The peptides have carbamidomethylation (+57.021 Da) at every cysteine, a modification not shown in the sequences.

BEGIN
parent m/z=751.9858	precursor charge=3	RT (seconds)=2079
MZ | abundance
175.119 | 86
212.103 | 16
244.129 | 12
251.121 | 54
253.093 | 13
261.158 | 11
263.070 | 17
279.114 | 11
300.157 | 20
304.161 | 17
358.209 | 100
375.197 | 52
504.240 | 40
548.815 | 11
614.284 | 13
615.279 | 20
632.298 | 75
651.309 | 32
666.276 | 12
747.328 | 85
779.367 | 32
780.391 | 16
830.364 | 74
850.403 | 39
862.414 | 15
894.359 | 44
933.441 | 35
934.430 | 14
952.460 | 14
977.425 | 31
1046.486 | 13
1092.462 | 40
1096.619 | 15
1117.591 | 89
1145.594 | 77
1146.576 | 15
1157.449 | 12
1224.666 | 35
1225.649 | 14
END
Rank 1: IGEVHDGAATM[+15.9949]DFM[+15.9949]DQEAER (confident)
Error: +1.8 ppm; Explained intensity: 57%; Cleavages seen: 11 of 19; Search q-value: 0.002; Measured neutral mass: 2252.936 Da; Residues whose order the peaks leave open: I1-E3, V4-D6, G7-A8, T10-F13
Marked peaks: y1 = 175.12 | y2 = 304.16 | y3 = 375.20 | y4 = 504.24 | y5 = 632.30 | y6 = 747.33 | y7 = 894.36 | b3 = 300.16 | b6 = 651.31 | b8 = 779.37 | b9 = 850.40 | y5-H2O = 614.28 | y7-CH4SO = 830.36 | y8-CH4SO = 977.43 | y9-CH4SO = 1092.46 | b10-H2O = 933.44 | internal AAT = 244.13 | internal HD = 253.09 | internal M[+15.9949]D = 263.07

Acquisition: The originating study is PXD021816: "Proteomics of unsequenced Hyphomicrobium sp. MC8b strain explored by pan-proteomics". The sample analysed here came from Hyphomicrobium sp. MC8b. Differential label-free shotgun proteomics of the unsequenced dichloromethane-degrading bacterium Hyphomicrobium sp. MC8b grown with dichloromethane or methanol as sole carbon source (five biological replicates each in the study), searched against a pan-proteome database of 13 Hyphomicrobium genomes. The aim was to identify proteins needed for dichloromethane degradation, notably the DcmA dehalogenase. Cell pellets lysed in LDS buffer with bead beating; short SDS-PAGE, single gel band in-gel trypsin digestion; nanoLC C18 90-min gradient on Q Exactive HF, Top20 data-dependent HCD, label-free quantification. Sample details: strain: MC8b; material: cells; medium: mineral minimal medium; time: exponential phase; genome: PRJEB40967. For digestion, trypsin was used. Instrument used: Q Exactive HF.